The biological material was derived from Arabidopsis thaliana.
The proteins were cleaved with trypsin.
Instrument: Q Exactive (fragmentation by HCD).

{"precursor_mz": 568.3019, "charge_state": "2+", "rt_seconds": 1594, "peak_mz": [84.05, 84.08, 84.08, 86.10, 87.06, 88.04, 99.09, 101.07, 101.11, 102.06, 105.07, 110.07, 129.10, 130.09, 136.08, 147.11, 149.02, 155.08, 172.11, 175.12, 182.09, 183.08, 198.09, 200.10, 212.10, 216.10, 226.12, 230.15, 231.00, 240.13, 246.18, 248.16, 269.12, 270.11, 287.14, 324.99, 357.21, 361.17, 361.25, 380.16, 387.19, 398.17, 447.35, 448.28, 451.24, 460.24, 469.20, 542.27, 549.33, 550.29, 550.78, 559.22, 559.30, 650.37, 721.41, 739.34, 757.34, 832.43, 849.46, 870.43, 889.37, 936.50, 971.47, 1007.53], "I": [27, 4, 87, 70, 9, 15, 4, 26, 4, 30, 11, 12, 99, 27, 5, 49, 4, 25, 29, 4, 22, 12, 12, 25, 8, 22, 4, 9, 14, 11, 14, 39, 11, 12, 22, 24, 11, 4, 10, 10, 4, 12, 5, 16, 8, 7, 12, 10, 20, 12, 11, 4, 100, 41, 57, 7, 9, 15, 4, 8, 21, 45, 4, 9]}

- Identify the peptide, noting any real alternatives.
  * QASQATTSITK (99%)

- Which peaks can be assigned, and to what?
  84.05 -> Q-NH3 immonium | 84.08 -> K-NH3 immonium | 86.10 -> L/I immonium | 101.07 -> a1+ | 101.11 -> K immonium | 129.10 -> y1-H2O+ | 130.09 -> y1-NH3+ | 147.11 -> y1+ | 172.11 -> a2+ | 182.09 -> b2-H2O+ | 183.08 -> b2-NH3+ | 198.09 -> internal-SQ-H2O | 200.10 -> b2+ | 216.10 -> internal-SQ | 230.15 -> y2-H2O+ | 248.16 -> y2+ | 269.12 -> b3-H2O+ | 270.11 -> b3-NH3+ | 287.14 -> b3+ | 361.25 -> y3+ | 398.17 -> b4-NH3+ | 448.28 -> y4+ | 460.24 -> y9-NH3++ | 469.20 -> b5-NH3+ | 549.33 -> y5+ | 559.30 -> precursor-H2O++ | 650.37 -> y6+ | 721.41 -> y7+ | 757.34 -> b8-H2O+ | 832.43 -> y8-NH3+ | 849.46 -> y8+ | 870.43 -> b9-H2O+ | 936.50 -> y9+

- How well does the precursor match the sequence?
  The mass error is +1.0 ppm, as the calculated m/z is 568.3013.